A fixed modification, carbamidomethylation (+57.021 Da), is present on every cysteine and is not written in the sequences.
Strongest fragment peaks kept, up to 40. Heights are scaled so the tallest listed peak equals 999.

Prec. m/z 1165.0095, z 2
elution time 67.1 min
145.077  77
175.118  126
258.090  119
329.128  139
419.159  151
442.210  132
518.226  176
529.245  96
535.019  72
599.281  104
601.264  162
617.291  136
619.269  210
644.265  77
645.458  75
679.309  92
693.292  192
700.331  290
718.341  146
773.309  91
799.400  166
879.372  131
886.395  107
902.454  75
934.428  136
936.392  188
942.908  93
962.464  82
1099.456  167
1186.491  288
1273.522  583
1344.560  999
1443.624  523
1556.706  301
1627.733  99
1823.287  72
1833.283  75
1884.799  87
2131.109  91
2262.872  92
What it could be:
1. LEDSPCALVASSYGWSGNMER | 99%
PTMs: only the fixed ones
Formula: C98H149N27O35S2
Theoretical neutral mass: 2328.0151 Da
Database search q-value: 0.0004
Annotation:
145.077  77 (unassigned)
175.118  126 (y1)
258.090  119 (internal PC)
329.128  139 (internal PCA)
419.159  151 (unassigned)
442.210  132 (internal PCAL)
518.226  176 (unassigned)
529.245  96 (unassigned)
535.019  72 (unassigned)
599.281  104 (unassigned)
601.264  162 (unassigned)
617.291  136 (unassigned)
619.269  210 (unassigned)
644.265  77 (unassigned)
645.458  75 (unassigned)
679.309  92 (unassigned)
693.292  192 (y6)
700.331  290 (unassigned)
718.341  146 (unassigned)
773.309  91 (b7)
799.400  166 (unassigned)
879.372  131 (y7)
886.395  107 (b8)
902.454  75 (unassigned)
934.428  136 (unassigned)
936.392  188 (y8)
942.908  93 (y17++)
962.464  82 (unassigned)
1099.456  167 (y9)
1186.491  288 (y10)
1273.522  583 (y11)
1344.560  999 (y12)
1443.624  523 (y13)
1556.706  301 (y14)
1627.733  99 (y15)
1823.287  72 (unassigned)
1833.283  75 (unassigned)
1884.799  87 (y17)
2131.109  91 (unassigned)
2262.872  92 (unassigned)

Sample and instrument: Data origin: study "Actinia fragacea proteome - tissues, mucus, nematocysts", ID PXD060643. The material is from Actinia fragacea. The sample: material: nematocysts; extract: SDT buffer protein extract, trypsin digest. Enzymatic digestion was performed using trypsin. Instrument used: Q Exactive HF.